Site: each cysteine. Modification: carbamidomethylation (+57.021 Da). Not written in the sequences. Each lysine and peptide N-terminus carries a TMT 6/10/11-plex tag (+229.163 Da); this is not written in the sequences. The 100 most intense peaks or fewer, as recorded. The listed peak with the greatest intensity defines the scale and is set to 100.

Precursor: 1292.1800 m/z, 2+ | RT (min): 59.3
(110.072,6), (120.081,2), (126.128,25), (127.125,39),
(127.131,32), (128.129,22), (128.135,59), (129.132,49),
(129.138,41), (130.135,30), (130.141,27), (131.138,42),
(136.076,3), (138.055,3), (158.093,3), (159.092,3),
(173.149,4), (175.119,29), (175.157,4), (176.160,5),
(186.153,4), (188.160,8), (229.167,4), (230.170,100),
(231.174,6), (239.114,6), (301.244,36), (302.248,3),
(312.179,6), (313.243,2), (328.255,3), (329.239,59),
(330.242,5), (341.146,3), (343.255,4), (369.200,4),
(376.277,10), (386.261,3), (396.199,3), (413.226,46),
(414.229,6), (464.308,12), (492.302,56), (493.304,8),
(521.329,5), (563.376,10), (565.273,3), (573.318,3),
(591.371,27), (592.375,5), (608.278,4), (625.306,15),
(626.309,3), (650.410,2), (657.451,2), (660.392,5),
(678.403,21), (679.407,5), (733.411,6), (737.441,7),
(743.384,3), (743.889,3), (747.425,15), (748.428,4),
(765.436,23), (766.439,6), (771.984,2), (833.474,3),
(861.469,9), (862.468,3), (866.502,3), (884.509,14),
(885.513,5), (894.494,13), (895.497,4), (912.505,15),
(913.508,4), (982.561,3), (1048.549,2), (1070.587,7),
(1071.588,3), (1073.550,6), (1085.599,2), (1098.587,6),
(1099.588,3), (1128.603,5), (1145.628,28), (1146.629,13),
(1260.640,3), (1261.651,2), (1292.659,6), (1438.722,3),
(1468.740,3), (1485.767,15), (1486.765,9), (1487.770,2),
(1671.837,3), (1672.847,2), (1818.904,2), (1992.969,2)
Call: VYVSSFWPQDYKPDTHR
Estimated confidence: secure, 99%
Mass error: +5.1 ppm
Bonds covered: 13 of 16
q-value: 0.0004
Organism: Mus musculus
Order taken from the database: P8-D10, P13-D14
Ions assigned: imm. H at 110.07, imm. F at 120.08, reporter at 126.13, reporter at 127.13, reporter at 127.13, reporter at 128.13, reporter at 128.14, reporter at 129.13, reporter at 129.14, reporter at 130.14, reporter at 130.14, reporter at 131.14, imm. Y at 136.08, y1-NH3 at 158.09, imm. W at 159.09, y1 at 175.12, intact tag at 230.17, intact tag isotope at 231.17, TH internal at 239.11, a1 at 301.24, a1 isotope at 302.25, y2 at 312.18, b1 at 329.24, b1 isotope at 330.24, PQD internal at 341.15, y3-NH3 at 396.20, y3 at 413.23, y3 isotope at 414.23, a2 at 464.31, b2 at 492.30, b2 isotope at 493.30, YK internal at 521.33, a3 at 563.38, b3 at 591.37, b3 isotope at 592.38, y5-NH3 at 608.28, y5 at 625.31, y5 isotope at 626.31, a4 at 650.41, b4-H2O at 660.39, b4 at 678.40, b4 isotope at 679.41, DYKP internal at 733.41, a5 at 737.44, y10²⁺ at 743.38, y10²⁺ isotope at 743.89, b5-H2O at 747.43, b5-H2O isotope at 748.43, b5 at 765.44, b5 isotope at 766.44, PQDYK internal at 861.47, PQDYK internal isotope at 862.47, a6 at 884.51, a6 isotope at 885.51, b6-H2O at 894.49, b6-H2O isotope at 895.50, b6 at 912.51, b6 isotope at 913.51, y6 at 982.56, a7 at 1070.59, a7 isotope at 1071.59, b7 at 1098.59, b7 isotope at 1099.59, y7-NH3 at 1128.60, y7 at 1145.63, y7 isotope at 1146.63, b10 at 1438.72, y10-NH3 at 1468.74, y10 at 1485.77, y10 isotope at 1486.77, y10 2nd isotope at 1487.77, y11 at 1671.84, y11 isotope at 1672.85, y12 at 1818.90, y14 at 1992.97

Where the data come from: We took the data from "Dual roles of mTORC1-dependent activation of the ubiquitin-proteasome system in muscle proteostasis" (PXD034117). Sample origin: Mus musculus. Sample conditions: material: skeletal muscle. The enzyme used for digestion was trypsin. These spectra were measured on Q Exactive HF.